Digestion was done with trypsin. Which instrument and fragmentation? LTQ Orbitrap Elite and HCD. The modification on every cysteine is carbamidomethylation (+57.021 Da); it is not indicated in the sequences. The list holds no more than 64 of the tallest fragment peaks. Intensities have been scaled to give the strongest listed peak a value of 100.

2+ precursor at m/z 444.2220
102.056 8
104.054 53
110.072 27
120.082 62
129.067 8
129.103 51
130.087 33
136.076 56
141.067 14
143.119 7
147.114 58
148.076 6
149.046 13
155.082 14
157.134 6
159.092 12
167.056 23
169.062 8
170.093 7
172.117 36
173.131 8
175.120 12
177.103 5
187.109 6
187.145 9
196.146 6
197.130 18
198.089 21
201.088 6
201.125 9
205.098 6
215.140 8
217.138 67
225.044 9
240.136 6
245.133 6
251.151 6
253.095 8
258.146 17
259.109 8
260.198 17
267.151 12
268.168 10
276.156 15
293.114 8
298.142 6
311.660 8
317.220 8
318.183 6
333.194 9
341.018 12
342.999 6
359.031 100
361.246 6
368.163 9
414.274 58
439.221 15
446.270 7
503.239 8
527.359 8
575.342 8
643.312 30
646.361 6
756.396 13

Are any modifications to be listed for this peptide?
The answer is no.

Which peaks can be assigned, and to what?
102.056  Imm-E
104.054  Imm-M
120.082  Imm-F
129.103  y1-H2O
130.087  y1-NH3
136.076  Imm-Y
147.114  y1
217.138  a2
245.133  b2
258.146  y2-H2O
276.156  y2
318.183  internal LGF
368.163  internal GFY
439.221  y3
643.312  y5
756.396  y6

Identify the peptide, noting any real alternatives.
MLGFYEK (near certain, 98%)

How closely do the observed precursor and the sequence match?
The mass error is +4.0 ppm, as the calculated m/z is 444.2202.

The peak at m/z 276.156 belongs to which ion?
The ion y2 accounts for m/z 276.156: the last 2 residues (EK), charge 1+.

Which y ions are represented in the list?
y1, y2, y3, y5 and y6.

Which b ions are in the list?
b2.